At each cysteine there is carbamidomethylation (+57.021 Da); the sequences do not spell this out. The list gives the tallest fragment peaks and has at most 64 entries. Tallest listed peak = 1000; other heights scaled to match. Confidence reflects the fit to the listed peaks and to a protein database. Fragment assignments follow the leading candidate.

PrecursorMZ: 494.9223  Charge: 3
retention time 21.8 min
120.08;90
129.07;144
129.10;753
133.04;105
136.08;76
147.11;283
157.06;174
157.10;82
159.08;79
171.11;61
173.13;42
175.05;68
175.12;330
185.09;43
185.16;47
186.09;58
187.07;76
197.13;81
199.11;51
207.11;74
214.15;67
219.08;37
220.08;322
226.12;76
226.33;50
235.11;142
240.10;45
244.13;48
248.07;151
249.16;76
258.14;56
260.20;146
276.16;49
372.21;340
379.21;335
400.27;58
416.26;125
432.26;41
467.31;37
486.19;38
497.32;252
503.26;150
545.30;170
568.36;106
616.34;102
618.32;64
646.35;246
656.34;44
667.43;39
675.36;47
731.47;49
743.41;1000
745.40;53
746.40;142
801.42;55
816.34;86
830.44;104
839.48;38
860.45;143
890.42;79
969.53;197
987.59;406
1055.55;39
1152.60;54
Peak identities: 175.12 -> y1, 400.27 -> y3, 497.32 -> y4, 249.16 -> y4²⁺, 568.36 -> y5, 667.43 -> y6, 839.48 -> y8, 1055.55 -> y10, 1152.60 -> y11, 244.13 -> b2, 816.34 -> b8, 675.36 -> y13-H2O²⁺, 226.12 -> b2-H2O
Call: DKSPSEGDVAPPKR
Confidence: high, 90%
Modifications: none
Bond coverage: 9 of 13
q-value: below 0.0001
Neutral mass: 1481.745 Da
Order not shown by the fragments: D1-K2, S5-E6, G7-D8, P12-K13
Probable second peptide in the scan: CSPTEAAVR, 2+, precursor 495.74. Ions: 248.07 -> b2, 416.26 -> y4, 545.30 -> y5, 646.35 -> y6, 743.41 -> y7, 830.44 -> y8

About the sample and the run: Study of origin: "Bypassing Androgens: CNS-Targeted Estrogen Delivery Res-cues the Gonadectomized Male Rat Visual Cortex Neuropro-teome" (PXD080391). Sampled organism(s): Rattus norvegicus. Proteins were proteolysed with trypsin. The data come from Orbitrap Exploris 480.